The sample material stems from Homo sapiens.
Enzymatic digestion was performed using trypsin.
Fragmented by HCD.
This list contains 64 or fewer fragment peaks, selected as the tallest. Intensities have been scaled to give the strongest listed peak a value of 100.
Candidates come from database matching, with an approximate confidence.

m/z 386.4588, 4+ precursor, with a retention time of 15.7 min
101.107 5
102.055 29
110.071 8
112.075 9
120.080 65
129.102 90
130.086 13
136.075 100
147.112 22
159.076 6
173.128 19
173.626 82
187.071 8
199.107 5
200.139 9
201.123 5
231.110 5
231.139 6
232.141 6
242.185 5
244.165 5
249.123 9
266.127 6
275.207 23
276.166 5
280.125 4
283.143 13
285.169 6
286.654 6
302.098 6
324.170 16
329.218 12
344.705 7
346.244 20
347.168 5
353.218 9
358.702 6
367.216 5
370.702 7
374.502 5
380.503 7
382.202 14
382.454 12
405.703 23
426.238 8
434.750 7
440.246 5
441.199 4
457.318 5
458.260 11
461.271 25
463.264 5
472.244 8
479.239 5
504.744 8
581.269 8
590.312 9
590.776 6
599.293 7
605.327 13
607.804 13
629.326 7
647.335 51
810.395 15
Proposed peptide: KSLKEFYGEDAKK
Probability correct: 99%
Could also be: none found
PTMs: none
Molecular formula: C70H111N17O22
Error: -1.9 ppm
Matched intensity: 82%
Backbone bonds with an ion: 10 of 12
From protein: Aldehyde dehydrogenase, dimeric NADP-preferring (ALDH3A1, P30838)
Residues: 266-278
Measured neutral mass: 1541.806 Da
Residues whose order the peaks leave open: S2-L3, K4-E5
Peak labels: imm Y 136.08 | y1-H2O 129.10 | y3 2+ 173.63 | imm F 120.08 | y6 647.34 | imm E 102.06 | y4 461.27 | y7 2+ 405.70 | y2 275.21 | y1 147.11 | y3 346.24 | SL-CO internal 173.13 | y6 2+ 324.17 | y7 810.40 | parent-NH3 4+ 382.20 | y1-NH3 130.09 | y10 2+ 607.80 | parent-NH3 4+ isotope 382.45 | b3 329.22 | SLKE internal 458.26 | y5 590.31 | AK internal 200.14 | y12 3+ 472.24 | GE internal 187.07 | y6-H2O 629.33 | b10 2+ 599.29 | b6-NH3 2+ 358.70 | b10-NH3 2+ 590.78 | y5-H2O 2+ 286.65 | y4 2+ 231.14 | GED internal 302.10 | GE-CO internal 159.08 | b5-NH3 2+ 285.17 | b2-NH3 199.11 | SL internal 201.12 | y8 2+ 479.24 | a1 101.11 | LK internal 242.19 | b6 2+ 367.22